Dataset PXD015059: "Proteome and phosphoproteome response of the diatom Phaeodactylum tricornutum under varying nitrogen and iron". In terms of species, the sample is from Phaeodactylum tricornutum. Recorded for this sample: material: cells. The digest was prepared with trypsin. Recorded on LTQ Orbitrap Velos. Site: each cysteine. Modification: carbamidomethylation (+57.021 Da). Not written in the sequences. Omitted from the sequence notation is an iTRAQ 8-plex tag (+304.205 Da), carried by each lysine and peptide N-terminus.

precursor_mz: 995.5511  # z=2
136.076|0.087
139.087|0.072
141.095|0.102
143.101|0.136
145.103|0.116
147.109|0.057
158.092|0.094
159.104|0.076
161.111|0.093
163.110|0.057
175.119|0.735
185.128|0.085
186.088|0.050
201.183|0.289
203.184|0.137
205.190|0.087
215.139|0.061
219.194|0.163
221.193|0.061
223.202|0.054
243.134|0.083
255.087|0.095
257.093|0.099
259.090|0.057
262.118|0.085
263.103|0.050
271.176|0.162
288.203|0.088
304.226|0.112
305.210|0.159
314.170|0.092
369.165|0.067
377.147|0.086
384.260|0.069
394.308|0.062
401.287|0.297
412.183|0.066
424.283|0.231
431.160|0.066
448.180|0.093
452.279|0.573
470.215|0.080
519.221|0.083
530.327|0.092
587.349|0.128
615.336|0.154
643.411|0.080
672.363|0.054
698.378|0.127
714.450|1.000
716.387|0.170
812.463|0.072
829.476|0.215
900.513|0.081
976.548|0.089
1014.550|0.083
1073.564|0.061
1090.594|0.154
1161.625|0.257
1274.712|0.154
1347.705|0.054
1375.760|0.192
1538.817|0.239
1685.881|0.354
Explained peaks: 175.119 (y1), 288.203 (y2), 401.287 (y3), 530.327 (y4), 643.411 (y5), 714.450 (y6), 976.548 (y8), 1090.594 (y9), 1274.712 (y11), 1375.760 (y12), 1538.817 (y13), 452.279 (b1), 615.336 (b2), 716.387 (b3), 829.476 (b4), 900.513 (b5), 1014.550 (b6), 1161.625 (b7), 1347.705 (b9), 158.092 (y1-NH3), 271.176 (y2-NH3), 384.260 (y3-NH3), 1073.564 (y9-NH3), 698.378 (b3-H2O), 1685.881 (b12-NH3), 424.283 (a1), 587.349 (a2), 185.128 (internal-LA), 186.088 (internal-AN), 215.139 (internal-TL), 243.134 (internal-IE), 262.118 (internal-NF), 263.103 (internal-FD), 314.170 (internal-AIE), 377.147 (internal-NFD), 448.180 (internal-ANFD), 136.076 (Y immonium), 305.210 (intact tag)
Best candidate: FYTLANFDAIELIR [very strong]
Monoisotopic mass: 1989.0878 Da
Precursor mass error: -0.1 ppm
Matched intensity: 74%
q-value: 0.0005
Source protein: NADP-dependent oxidoreductase domain-containing protein (PHATRDRAFT_43140, B7FQS2)
Location: 240-253